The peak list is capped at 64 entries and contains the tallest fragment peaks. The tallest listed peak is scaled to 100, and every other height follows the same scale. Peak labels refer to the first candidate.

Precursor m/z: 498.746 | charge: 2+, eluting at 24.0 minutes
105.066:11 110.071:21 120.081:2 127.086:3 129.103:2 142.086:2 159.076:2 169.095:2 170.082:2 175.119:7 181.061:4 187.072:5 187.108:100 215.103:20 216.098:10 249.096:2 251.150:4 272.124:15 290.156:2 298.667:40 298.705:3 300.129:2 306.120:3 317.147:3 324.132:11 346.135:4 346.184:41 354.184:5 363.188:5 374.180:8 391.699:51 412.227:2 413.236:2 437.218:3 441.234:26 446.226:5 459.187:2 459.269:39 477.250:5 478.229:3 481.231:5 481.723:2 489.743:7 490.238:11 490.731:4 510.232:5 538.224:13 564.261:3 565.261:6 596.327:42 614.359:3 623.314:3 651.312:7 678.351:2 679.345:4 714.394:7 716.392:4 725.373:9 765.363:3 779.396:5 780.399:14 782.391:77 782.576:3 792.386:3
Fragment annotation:
175.12 y(1)
346.18 y(3)
459.27 y(4)
596.33 y(5)
298.67 y(5) 2+
725.37 y(6)
363.19 y(6) 2+
782.39 y(7)
391.70 y(7) 2+
441.23 y(8) 2+
215.10 b(2)
272.12 b(3)
538.22 b(5)
651.31 b(6)
290.16 y(5)-NH3 2+
354.18 y(6)-H2O 2+
765.36 y(7)-NH3
187.11 a(2)
510.23 a(5)
623.31 a(6)
489.74 precursor-H2O 2+
490.24 precursor-NH3 2+
159.08 int. GE-CO
187.07 int. GE
251.15 int. HL
306.12 int. GEH-H2O
324.13 int. GEH
437.22 int. GEHL
110.07 immonium H
First choice: DVGEHLGNR
Conf.: very strong, 99%
PTMs: none | Elemental formula: C40H65N15O15 | Calculated monoisotopic mass: 995.4785 Da | Bond coverage: 7 of 8 | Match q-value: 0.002 | Protein: LIM zinc-binding domain-containing protein (RvY_01180-1, A0A1D1UIZ4) | Position in protein: 84-92 | Protein's organism: Ramazzottius varieornatus | Peptide ends: one end was not made by the enzyme | Order not fixed by the main ion series: G7-N8

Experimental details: Organisms in this study: Ramazzottius varieornatus and Hypsibius exemplaris. The protein sample was treated with trypsin for digestion. Instrument: Orbitrap Exploris 480 (fragmentation by HCD).